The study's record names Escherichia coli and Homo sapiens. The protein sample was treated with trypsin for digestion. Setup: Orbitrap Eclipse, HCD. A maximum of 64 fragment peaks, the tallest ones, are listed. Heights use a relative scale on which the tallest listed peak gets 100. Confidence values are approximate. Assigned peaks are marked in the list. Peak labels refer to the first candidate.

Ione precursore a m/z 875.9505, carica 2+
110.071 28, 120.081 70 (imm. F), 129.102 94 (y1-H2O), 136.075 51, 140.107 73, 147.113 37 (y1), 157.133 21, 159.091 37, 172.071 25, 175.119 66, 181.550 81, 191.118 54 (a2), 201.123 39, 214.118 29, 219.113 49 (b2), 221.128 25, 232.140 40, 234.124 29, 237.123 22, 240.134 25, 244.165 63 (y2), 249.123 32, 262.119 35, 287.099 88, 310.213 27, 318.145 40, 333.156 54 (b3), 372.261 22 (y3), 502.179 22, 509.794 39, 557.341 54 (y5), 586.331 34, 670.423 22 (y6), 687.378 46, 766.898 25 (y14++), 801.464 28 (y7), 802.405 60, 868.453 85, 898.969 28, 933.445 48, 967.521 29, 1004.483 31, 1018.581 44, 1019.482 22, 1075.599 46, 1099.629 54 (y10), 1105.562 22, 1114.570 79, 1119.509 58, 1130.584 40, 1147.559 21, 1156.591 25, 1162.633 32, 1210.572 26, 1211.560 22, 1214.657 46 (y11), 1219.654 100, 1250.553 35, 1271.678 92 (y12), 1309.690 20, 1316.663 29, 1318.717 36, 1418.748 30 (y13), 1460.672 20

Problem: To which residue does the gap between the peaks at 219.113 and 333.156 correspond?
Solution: Subtraction gives 114.043, which matches the residue mass of asparagine (N) (114.043).

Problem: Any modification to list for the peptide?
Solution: Yes. What should be reported: deamidation on N6.

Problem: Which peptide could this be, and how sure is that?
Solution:
1. AFNFGN[Deamidated]GLQMLGQKPK (confidence 99%)

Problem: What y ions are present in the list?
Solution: y1, y2, y3, y5, y6, y7, y10, y11, y12, y13 and y14.

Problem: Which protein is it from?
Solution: Fatty acid CoA ligase Acsl3 (ACSL3, O95573, Homo sapiens), residues 144 to 159.